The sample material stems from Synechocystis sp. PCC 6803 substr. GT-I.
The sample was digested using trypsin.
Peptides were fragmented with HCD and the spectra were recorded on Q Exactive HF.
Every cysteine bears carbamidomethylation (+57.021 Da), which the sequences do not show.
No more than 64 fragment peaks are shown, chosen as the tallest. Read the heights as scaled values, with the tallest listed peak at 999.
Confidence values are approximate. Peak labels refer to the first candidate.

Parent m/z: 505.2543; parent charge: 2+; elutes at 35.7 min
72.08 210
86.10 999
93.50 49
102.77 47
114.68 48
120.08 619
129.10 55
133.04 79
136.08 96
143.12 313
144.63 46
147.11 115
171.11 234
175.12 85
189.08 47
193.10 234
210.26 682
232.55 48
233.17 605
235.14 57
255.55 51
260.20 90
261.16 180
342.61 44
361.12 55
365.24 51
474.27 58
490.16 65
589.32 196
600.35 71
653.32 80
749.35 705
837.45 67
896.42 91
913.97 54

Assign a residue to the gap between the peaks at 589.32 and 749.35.
A gap of 160.03 fits cysteine (C) with carbamidomethylation, residue mass 160.03.

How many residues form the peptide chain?
Length: 8 residues.

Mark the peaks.
86.10: L/I immonium, 120.08: F immonium, 129.10: y1-H2O, 133.04: C(cam) immonium, 147.11: y1, 233.17: a2, 260.20: y2, 261.16: b2, 361.12: internal CAE, 490.16: internal CAEE, 589.32: y5, 749.35: y6, 896.42: y7

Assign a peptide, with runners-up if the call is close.
LFCAEELK
Estimated probability: 0.99

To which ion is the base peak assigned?
The identity of the m/z 86.10 peak is L/I immonium: the immonium ion of leucine or isoleucine.

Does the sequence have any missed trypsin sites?
It has none.

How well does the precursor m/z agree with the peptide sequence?
The m/z should be 505.2548 in theory, so the error is -1.0 ppm.

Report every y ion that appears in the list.
y1, y2, y5, y6 and y7.